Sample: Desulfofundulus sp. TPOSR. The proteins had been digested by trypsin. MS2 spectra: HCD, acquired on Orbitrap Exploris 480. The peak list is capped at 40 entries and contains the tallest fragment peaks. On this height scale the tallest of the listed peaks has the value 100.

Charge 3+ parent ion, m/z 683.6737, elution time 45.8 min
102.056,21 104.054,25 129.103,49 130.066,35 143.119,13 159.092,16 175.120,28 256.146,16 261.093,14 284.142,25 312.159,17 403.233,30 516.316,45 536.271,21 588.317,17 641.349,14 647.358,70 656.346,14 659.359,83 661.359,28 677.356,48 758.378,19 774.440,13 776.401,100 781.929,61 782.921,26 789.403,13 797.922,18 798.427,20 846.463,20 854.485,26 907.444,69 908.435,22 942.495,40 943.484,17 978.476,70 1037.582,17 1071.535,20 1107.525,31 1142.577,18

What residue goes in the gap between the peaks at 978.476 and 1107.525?
Between the peaks lies a gap of 129.049, matching glutamate (E), for which the residue mass is 129.043.

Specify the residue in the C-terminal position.
Arginine, symbol R.

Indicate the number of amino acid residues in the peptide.
It has 18 residues.

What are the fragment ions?
- 175.12: y1 +R
- 403.23: y3 +VE
- 516.32: y4 +L
- 647.36: y5 +M
- 776.40: y6 +E
- 907.44: y7 +M
- 978.48: y8 +A
- 1107.53: y9 +E
- 588.32: b6
- 659.36: b7 +A
- 942.50: b9 +PW
- 1071.54: b10 +E
- 536.27: b10²⁺
- 1142.58: b11 +A
- 641.35: b7-H2O
- 256.15: int(PW-CO)
- 261.09: int(ME)
- 284.14: int(PW)
- 102.06: immonium E
- 104.05: immonium M
- 159.09: immonium W

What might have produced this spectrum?
KATVGMAPWEAMEMLVER 0.99

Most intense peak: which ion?
m/z 776.401 = y6; the last 6 residues (EMLVER), charge 1+.

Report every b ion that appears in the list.
b6, b7, b9, b10 and b11.

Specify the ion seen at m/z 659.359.
Ion b7 is the peak at m/z 659.359: the first 7 residues (KATVGMA), charge 1+.